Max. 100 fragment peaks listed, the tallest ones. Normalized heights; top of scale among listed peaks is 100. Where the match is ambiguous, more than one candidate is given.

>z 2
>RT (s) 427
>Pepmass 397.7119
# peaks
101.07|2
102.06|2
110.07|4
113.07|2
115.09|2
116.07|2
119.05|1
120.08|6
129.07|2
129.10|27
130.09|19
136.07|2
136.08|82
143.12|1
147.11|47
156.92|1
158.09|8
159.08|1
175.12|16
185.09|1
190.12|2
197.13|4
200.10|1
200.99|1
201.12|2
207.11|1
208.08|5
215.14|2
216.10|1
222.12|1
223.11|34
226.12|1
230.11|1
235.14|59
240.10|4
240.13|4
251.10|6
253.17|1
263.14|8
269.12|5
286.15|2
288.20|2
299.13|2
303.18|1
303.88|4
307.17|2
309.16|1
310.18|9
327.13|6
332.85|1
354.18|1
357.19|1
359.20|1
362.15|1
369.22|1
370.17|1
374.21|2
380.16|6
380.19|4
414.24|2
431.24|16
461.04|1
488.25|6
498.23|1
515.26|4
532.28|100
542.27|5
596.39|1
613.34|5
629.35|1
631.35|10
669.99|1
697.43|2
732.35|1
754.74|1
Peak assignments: 532.28 y5 | 136.08 Y immonium | 235.14 a2 | 175.12 y1 | 431.24 y4 | 631.35 y6 | 263.14 b2 | 158.09 y1-NH3 | 613.34 y6-H2O | 515.26 y5-NH3 | 286.15 y2-NH3 | 201.12 internal-VT | 374.21 y3 | 307.17 y6-H2O++ | 101.07 Q immonium | 129.07 internal-GA | 159.08 internal-TG | 303.18 y2 | 230.11 internal-TGA | 357.19 y3-NH3 | 200.10 internal-AQ
Putative peptide: YVTGAQR, 99%
Modifications: none
Elemental formula: C34H55N11O11
Calculated monoisotopic mass: 793.4083 Da
Error: +1.3 ppm
Bonds covered: 6 of 6
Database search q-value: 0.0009
Organism: Homo sapiens
Residues whose order the peaks leave open: none

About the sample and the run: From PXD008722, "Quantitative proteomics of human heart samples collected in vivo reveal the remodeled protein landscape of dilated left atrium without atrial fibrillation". The sample originates from Homo sapiens. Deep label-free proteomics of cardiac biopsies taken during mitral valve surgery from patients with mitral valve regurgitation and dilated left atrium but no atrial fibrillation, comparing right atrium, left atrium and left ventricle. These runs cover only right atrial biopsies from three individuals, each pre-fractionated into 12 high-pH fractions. The enzyme used for digestion was trypsin. Spectra from Q Exactive, fragmentation method HCD.